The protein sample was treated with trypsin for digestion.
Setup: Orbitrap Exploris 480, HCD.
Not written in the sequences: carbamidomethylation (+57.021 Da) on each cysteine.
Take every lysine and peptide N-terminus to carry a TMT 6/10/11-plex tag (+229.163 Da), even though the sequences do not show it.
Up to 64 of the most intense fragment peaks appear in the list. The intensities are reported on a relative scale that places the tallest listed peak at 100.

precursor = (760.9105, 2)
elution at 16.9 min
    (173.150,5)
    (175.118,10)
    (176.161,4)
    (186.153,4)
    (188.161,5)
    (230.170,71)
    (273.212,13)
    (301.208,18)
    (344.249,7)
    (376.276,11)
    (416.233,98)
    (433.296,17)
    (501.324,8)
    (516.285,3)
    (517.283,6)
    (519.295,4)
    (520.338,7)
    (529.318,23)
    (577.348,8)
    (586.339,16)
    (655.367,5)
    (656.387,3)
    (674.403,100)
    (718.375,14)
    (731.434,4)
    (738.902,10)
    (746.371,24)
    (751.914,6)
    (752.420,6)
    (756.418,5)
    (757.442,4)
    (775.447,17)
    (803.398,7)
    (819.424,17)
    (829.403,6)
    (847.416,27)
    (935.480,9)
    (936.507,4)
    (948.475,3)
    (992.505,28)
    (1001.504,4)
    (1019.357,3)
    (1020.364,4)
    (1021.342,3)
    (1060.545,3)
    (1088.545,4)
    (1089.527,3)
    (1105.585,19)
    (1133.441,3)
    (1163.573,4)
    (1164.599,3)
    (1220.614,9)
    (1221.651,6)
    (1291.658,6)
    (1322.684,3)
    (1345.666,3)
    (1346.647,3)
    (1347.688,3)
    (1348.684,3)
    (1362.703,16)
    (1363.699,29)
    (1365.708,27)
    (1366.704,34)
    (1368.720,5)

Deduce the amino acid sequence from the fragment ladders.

The 2+ precursor at m/z 760.9105 corresponds to a neutral mass of 1519.806 Da.

y series, C-terminal end first, starting from the mass of water plus a proton (19.018):
y1 376.276: +357.258 = K(+229.16)
y2 433.296: +57.020 = G
y4 577.348: +144.052 = a gap that fits G + S (order open)
y5 674.403: +97.055 = P
y6 775.447: +101.044 = T
y7 935.480: +160.033 = C(+57.02)
y8 992.505: +57.025 = G
y9 1105.585: +113.080 = L/I
y10 1220.614: +115.029 = D
From the last y ion up to MH+: 300.20 = A with the terminal +229.16

From the N-terminus, the b series, with one proton (1.007) as its origin:
b1 301.208: +300.201 = A with the terminal +229.16
b2 416.233: +115.025 = D
b3 529.318: +113.085 = L/I
b4 586.339: +57.021 = G
b5 746.371: +160.032 = C(+57.02)
b6 847.416: +101.045 = T
b8 1001.504: +154.088 = a gap that fits G + P (order open)
Mass difference, last b ion to MH+ minus H2O: 501.30 = residues not identified by this step

Given the precursor mass, the b ion at 1001.504 and the y ion at 577.348 break bonds that are 57.03 apart: G
Given the precursor mass, the b ion at 1001.504 and the y ion at 433.296 break bonds that are 87.02 apart: S

Peptide matched to the spectrum: ADIGCTPGSGK, computed mass 1519.807 Da. Telling L from I takes more than these masses.

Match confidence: very strong, 99%
Ions assigned:
- 674.403: y_5
- 416.233: b_2
- 230.170: tag ion
- 992.505: y_8
- 847.416: b_6
- 746.371: b_5
- 529.318: b_3
- 1105.585: y_9
- 301.208: b_1
- 819.424: a_6
- 433.296: y_2
- 775.447: y_6
- 586.339: b_4
- 718.375: a_5
- 273.212: a_1
- 376.276: y_1
- 1220.614: y_10
- 935.480: y_7
- 577.348: y_4
- 501.324: a_3
- 829.403: b_6-18
- 752.420: parent-18^2+ M+1
- 751.914: parent-18^2+
- 1001.504: b_8
- 757.442: y_6-18
- 656.387: y_5-18